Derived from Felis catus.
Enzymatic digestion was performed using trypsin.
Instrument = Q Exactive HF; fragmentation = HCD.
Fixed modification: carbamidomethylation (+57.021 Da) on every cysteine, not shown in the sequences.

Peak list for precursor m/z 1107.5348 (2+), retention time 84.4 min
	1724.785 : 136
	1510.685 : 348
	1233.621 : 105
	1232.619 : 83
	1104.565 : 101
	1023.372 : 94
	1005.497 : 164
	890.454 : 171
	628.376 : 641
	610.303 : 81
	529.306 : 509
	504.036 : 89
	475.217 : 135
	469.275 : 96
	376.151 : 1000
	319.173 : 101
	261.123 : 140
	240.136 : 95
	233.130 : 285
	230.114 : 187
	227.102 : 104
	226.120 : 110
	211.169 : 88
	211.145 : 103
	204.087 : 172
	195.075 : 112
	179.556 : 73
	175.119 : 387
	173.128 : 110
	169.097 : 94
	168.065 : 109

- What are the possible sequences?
  TQPYDVYDQVDFDVPIGSR
Confidence: 99%

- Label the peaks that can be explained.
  [(376.151, "int PYD"), (628.376, "y6"), (529.306, "y5"), (175.119, "y1"), (230.114, "b2"), (1005.497, "y9"), (1724.785, "y15"), (475.217, "int PYDV"), (1233.621, "y11 isotope"), (319.173, "y3"), (1104.565, "y10"), (1232.619, "y11")]

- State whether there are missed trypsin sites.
  None.

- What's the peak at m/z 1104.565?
  Ion: y10. m/z: 1104.565. Corresponds to the last 10 residues (VDFDVPIGSR), charge 1+.